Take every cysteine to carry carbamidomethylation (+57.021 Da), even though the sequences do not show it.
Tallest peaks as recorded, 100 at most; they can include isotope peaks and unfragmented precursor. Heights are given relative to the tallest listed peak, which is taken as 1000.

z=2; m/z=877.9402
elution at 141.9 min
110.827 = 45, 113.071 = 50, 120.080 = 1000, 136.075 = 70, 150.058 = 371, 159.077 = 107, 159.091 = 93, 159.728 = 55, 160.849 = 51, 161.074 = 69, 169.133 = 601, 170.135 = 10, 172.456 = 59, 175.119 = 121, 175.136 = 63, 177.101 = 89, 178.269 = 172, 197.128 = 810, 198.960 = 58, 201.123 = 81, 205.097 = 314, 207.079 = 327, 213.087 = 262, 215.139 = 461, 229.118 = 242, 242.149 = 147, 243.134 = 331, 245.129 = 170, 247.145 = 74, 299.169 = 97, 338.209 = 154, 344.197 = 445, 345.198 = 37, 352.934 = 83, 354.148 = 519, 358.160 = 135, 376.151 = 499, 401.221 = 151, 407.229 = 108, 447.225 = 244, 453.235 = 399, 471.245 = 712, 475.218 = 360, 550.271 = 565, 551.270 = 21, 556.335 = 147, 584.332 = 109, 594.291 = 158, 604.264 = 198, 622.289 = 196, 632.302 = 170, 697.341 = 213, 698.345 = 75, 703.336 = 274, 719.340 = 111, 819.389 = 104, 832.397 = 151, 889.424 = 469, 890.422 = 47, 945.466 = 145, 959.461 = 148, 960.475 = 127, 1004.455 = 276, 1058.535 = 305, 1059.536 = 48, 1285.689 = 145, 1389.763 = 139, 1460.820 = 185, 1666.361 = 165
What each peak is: 150.058 y1 +M, 207.079 y2 +G, 354.148 y3 +F, 550.271 y5 +PV, 697.341 y6 +F, 243.134 b2 +EI, 471.245 b4 +LD, 584.332 b5 +L, 959.461 b8 +PDY, 1058.535 b9 +V, 338.209 b3-H2O, 453.235 b4-H2O, 215.139 a2, 556.335 a5, 344.197 VFP internal, 376.151 PDY internal, 401.221 PVFG internal, 475.218 PDYV internal, 622.289 PDYVF internal, 719.340 PDYVFP internal, 120.080 immonium F, 136.075 immonium Y, 345.198 VFP internal iso1, 551.270 y5 iso1, 698.345 y6 iso1, 1059.536 b9 iso1
Shortlist:
  EILDLPDYVFPVFGM: 99%
PTMs: none | Molecular formula: C85H123N15O23S | Calculated mass: 1753.8637 Da | Bond coverage: 9 of 14 | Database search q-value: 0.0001 | Protein: NADPH-dependent oxidoreductase (nfrA, Q99WJ6) | Position in protein: 147-161 | Organism: Staphylococcus aureus | Termini: one end was not made by the enzyme | Stretches of unproven order: E1-I2, L3-D4, P6-Y8, P11-V12

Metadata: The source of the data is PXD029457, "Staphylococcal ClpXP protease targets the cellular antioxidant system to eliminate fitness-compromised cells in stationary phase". The origin of the sample is Staphylococcus aureus. The digestion used trypsin. Data acquired on Orbitrap Fusion Lumos.